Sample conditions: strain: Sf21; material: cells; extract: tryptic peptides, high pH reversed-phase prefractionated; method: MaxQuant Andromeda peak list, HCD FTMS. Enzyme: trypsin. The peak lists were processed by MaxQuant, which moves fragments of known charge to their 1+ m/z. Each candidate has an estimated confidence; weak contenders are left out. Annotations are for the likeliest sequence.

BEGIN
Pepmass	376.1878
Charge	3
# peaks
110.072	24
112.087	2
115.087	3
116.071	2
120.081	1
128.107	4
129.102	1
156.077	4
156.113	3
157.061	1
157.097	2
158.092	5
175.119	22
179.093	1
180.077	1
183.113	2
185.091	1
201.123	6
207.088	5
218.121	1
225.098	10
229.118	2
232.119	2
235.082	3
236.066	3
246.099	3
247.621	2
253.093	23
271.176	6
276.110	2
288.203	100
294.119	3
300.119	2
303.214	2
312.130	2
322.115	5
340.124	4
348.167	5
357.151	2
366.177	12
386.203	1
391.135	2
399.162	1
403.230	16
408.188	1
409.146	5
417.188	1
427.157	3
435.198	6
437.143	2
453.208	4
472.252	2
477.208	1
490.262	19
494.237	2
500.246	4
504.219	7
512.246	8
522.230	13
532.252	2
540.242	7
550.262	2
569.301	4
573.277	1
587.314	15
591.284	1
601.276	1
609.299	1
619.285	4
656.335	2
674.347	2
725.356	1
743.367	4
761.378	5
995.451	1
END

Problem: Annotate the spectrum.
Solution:
y1 +R 175.119
y2 +L 288.203
y3 +D 403.230
y4 +S 490.262
y5 +P 587.314
y6 +S 674.347
y7 +S 761.378
b2 +LD 229.118
b3 +H 366.177
b4 +S 453.208
b5 +S 540.242
y1-NH3 158.092
y2-NH3 271.176
y3-NH3 386.203
y4-H2O 472.252
y5-H2O 569.301
y6-H2O 656.335
y7-H2O 743.367
y9-H2O 995.451
b3-H2O 348.167
b4-H2O 435.198
b5-H2O 522.230
b6-H2O 619.285
a2 201.123
a5 512.246
int. SP-CO 157.097
int. SP 185.091
int. HS-H2O 207.088
int. HS 225.098
int. DH 253.093
int. HSS-H2O 294.119
int. PSD 300.119
int. HSS 312.130
int. DHS-H2O 322.115
int. DHS 340.124
int. DHSS 427.157
H immonium 110.072
R-NH3 immonium 112.087

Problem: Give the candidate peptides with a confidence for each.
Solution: LDHSSPSDLR (confidence 0.99)